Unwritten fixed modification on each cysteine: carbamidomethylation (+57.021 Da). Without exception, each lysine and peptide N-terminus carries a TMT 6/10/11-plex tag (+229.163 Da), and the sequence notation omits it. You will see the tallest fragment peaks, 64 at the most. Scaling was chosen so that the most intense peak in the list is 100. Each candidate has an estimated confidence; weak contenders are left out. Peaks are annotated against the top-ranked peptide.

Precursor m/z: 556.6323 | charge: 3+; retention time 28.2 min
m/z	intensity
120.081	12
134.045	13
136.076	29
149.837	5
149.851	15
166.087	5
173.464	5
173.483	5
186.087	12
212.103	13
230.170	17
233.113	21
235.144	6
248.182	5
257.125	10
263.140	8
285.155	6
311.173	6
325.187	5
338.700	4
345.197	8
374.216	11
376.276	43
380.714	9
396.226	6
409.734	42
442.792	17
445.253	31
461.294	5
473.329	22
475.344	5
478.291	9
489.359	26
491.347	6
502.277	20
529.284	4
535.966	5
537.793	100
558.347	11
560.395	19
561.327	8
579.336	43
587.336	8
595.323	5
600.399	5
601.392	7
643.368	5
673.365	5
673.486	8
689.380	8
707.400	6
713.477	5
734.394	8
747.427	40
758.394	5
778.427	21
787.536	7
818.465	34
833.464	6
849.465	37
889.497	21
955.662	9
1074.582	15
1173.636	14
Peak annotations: 120.081 [Imm-F], 134.045 [y1], 136.076 [Imm-Y], 230.170 [cleaved tag], 233.113 [y2], 257.125 [internal AAN], 285.155 [internal NAV], 311.173 [internal PAAA], 478.291 [b2], 561.327 [b3-H2O], 579.336 [b3], 747.427 [b5], 818.465 [b6], 889.497 [b7], 1074.582 [b9], 1173.636 [b10]
Top candidate: TFTPAAANAVYVVD (0.99)
Molecular formula: C74[13C]4H119N16[15N]O23
Calculated mass: 1666.8769 Da
Matched intensity: 32%
Bond coverage: 9 of 13
Measured neutral mass: 1666.875 Da
Order not fixed by the main ion series: T1-F2, P4-A5, N8-A9, Y11-V12

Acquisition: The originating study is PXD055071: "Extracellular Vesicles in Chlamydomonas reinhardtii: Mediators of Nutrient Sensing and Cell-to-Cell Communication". The sample was taken from Chlamydomonas reinhardtii. Sample details: material: extracellular vesicles from culture medium. The digest was prepared with trypsin. For these measurements the instrument was Orbitrap Fusion and fragmentation was done by HCD.